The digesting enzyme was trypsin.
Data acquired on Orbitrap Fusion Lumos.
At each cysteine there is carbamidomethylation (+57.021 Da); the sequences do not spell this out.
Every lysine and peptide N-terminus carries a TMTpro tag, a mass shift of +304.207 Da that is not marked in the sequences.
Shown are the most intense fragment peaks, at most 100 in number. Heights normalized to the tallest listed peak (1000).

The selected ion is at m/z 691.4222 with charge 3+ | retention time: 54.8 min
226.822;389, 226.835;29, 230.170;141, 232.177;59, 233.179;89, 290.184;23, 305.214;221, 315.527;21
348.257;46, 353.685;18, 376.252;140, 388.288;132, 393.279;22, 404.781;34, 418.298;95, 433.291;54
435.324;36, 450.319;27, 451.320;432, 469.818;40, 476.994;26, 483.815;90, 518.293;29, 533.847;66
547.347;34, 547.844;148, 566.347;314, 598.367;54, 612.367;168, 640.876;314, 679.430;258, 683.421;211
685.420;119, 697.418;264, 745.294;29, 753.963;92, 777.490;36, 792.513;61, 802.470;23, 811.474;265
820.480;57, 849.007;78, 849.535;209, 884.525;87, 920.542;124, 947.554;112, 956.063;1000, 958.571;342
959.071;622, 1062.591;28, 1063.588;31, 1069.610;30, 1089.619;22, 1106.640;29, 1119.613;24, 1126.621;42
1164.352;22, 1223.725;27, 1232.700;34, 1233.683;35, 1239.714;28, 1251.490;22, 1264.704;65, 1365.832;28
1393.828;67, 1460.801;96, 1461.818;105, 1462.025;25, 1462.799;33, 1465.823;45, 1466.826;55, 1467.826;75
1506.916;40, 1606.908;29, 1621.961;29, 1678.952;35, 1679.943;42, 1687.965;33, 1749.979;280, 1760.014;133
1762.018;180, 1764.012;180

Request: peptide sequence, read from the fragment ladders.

Taking the precursor at m/z 691.4222 with its charge of 3+, we get a neutral mass of 2071.245 Da.

y-ion ladder, read starting at the C-terminus, from H2O plus a proton (19.018):
y1 451.320: +432.302 = K(+304.21)
y2 566.347: +115.027 = D
y3 679.430: +113.083 = L/I
y4 792.513: +113.083 = L/I
y5 849.535: +57.022 = G
y7 1106.640: +257.105 = maybe A + W, or E + Q; order not shown
y9 1264.704: +158.064 = maybe A + S, or G + T; order not shown
Step from the last y ion to MH+: 807.55 = maybe A + K(+304.21), after taking off the terminal +304.21; order not shown

In the b series, reading runs from the N-terminus and begins at a proton (1.007):
b1 376.252: +375.245 = A with the terminal +304.21
b ion 1223.725: +847.473 = a gap of unknown composition
b ion 1393.828: +170.103 = maybe A + V, or G + L/I; order not shown
b ion 1506.916: +113.088 = L/I
End of the b ladder to MH+ - H2O: 547.33 = maybe D + K(+304.21); order not shown

b 376.252 plus y 1264.704 differs from the neutral mass plus two protons by 432.30 = K(+304.21)

These steps get as far as AK<gap 158.064><gap 257.105>GLLDK, leaving the gaps open. Mass does not tell L from I, so L stands for either.

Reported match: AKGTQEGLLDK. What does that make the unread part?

GT accounts for the 158.064 gap (calc. 158.069).
QE accounts for the 257.105 gap (calc. 257.101).
Peptide mass: 2071.246 Da (calculated).

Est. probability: 0.99
Identified fragments:
- whole tag, 305.214
- a1, 348.257
- b1, 376.252
- b2++, 404.781
- b3++, 433.291
- y1, 451.320
- b4++, 483.815
- b5++, 547.844
- y2, 566.347
- b6++, 612.367
- b7++, 640.876
- y3, 679.430
- p-H2O+++, 685.420
- b8++, 697.418
- b9++, 753.963
- y4, 792.513
- b10-H2O++, 802.470
- b10++, 811.474
- y10++, 849.007
- y5, 849.535
- y7-NH3, 1089.619
- y7, 1106.640
- b6, 1223.725
- y9, 1264.704
- a8, 1365.832
- b8, 1393.828
- b9, 1506.916